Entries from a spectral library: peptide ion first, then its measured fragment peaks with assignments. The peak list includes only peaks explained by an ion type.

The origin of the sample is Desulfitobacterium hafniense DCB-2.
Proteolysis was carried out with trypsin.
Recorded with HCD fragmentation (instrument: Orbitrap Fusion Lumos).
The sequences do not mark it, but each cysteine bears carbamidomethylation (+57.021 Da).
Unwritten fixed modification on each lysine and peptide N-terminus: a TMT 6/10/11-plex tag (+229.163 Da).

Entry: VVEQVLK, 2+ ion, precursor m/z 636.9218
[101.071, 22] = Imm-Q
[201.124, 30] = internal VE-CO
[229.119, 35] = internal VE
[230.171, 1000] = intact tag
[240.099, 32] = internal EQ-H2O
[258.110, 38] = internal EQ
[301.245, 329] = a1
[329.241, 457] = b1
[339.168, 20] = internal VEQ-H2O
[357.179, 107] = internal VEQ
[376.278, 339] = y1
[400.315, 57] = a2
[428.310, 210] = b2
[456.248, 29] = internal VEQV
[489.363, 274] = y2
[529.358, 56] = a3
[557.353, 314] = b3
[588.432, 160] = y3
[627.916, 21] = prec-H2O++
[657.418, 102] = a4
[685.412, 449] = b4
[698.482, 23] = y4-H2O
[699.465, 43] = y4-NH3
[716.491, 145] = y4
[756.487, 61] = a5
[784.481, 262] = b5
[827.524, 41] = y5-H2O
[845.534, 161] = y5
[869.573, 16] = a6
[897.566, 119] = b6
[944.604, 299] = y6
How sure: high

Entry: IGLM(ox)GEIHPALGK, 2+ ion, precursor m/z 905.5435
[110.072, 105] = Imm-H
[230.172, 696] = intact tag
[315.262, 323] = a1
[343.257, 153] = b1
[376.279, 186] = y1
[400.278, 198] = b2
[433.302, 157] = y2
[485.368, 178] = a3
[513.363, 241] = b3
[546.385, 220] = y3
[714.475, 1000] = y5
[782.466, 434] = b6-CH4SO
[895.552, 121] = b7-CH4SO
[1032.611, 242] = b8-CH4SO
[1033.613, 304] = b8-CH4SO isotope
How sure: high

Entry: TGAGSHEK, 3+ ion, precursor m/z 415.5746
[110.072, 1000] = Imm-H
[197.104, 47] = internal SH-CO
[207.089, 27] = internal SH-H2O
[225.100, 56] = internal SH
[230.172, 359] = intact tag
[239.115, 43] = internal HE-CO
[249.100, 22] = internal HE-H2O
[267.111, 59] = internal HE
[303.225, 38] = a1
[321.695, 186] = y3++
[331.220, 92] = b1
[356.206, 16] = y4-H2O++
[359.252, 16] = y1-NH3
[360.247, 17] = a2
[361.696, 30] = b6-H2O++
[365.211, 24] = y4++
[370.701, 38] = b6++
[376.279, 539] = y1
[388.242, 185] = b2
[393.722, 19] = y5++
[409.571, 22] = prec-H2O+++
[431.285, 139] = a3
[435.223, 22] = b7++
[457.752, 28] = y7++
[459.280, 316] = b3
[487.312, 146] = y2-H2O
[488.308, 78] = a4
[505.322, 916] = y2
[516.302, 606] = b4
[575.340, 580] = a5
[585.324, 226] = b5-H2O
[603.335, 597] = b5
[642.382, 90] = y3
[712.400, 40] = a6
[729.415, 23] = y4
[740.394, 23] = b6
[786.436, 33] = y5
How sure: high

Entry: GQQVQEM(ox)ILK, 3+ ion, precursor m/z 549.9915
[101.072, 67] = Imm-Q
[102.056, 24] = Imm-E
[228.136, 34] = internal QV
[230.172, 203] = intact tag
[240.099, 40] = internal QE-H2O
[258.110, 88] = internal QE
[259.076, 64] = internal EM(ox)-H2O
[277.087, 68] = internal EM(ox)
[287.194, 79] = b1
[376.279, 585] = y1
[387.258, 60] = a2
[405.147, 29] = internal QEM(ox)
[415.253, 313] = b2
[489.363, 796] = y2
[515.318, 202] = a3
[543.313, 1000] = b3
[602.448, 292] = y3
[614.387, 179] = a4
[625.355, 37] = b4-NH3
[642.382, 467] = b4
[685.486, 142] = y4-CH4SO
[742.446, 49] = a5
[749.485, 43] = y4
[770.441, 227] = b5
[814.529, 125] = y5-CH4SO
[871.490, 43] = a6
[878.527, 35] = y5
[882.458, 40] = b6-NH3
[899.484, 173] = b6
[942.589, 33] = y6-CH4SO
[982.522, 35] = b7-CH4SO
[1046.521, 40] = b7
How sure: high

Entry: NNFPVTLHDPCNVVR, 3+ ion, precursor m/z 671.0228
[110.072, 296] = Imm-H
[120.082, 180] = Imm-F
[158.093, 16] = y1-NH3
[169.135, 43] = internal PV-CO
[175.120, 121] = y1
[197.130, 22] = internal PV
[223.157, 16] = internal LH-CO
[230.172, 40] = intact tag
[251.152, 32] = internal LH
[253.095, 189] = internal HD
[258.092, 61] = internal PC
[274.189, 25] = y2
[275.083, 18] = internal CN
[280.167, 83] = internal PVT-H2O
[298.178, 42] = internal PVT
[316.220, 20] = a1
[344.216, 66] = b1
[366.180, 32] = internal LHD
[372.136, 86] = internal PCN
[373.258, 22] = y3
[374.152, 17] = internal CNV
[430.264, 45] = a2
[458.259, 421] = b2
[467.228, 21] = internal TLHD
[470.275, 21] = y4-NH3
[471.205, 84] = internal PCNV
[487.302, 29] = y4
[498.740, 34] = y8++
[570.273, 22] = internal PCNVV
[577.334, 173] = a3
[588.302, 15] = b3-NH3
[605.328, 537] = b3
[634.339, 20] = b9++
[647.333, 26] = y5
[702.381, 46] = b4
[727.359, 62] = y6-NH3
[744.385, 1000] = y6
[773.455, 60] = a5
[801.450, 157] = b5
[859.413, 114] = y7
[874.503, 37] = a6
[884.487, 106] = b6-H2O
[902.498, 172] = b6
[987.587, 21] = a7
[996.472, 91] = y8
[997.572, 35] = b7-H2O
[1015.582, 69] = b7
[1109.557, 36] = y9
[1210.604, 35] = y10
[1211.608, 36] = y10 isotope
[1406.725, 20] = y12
How sure: high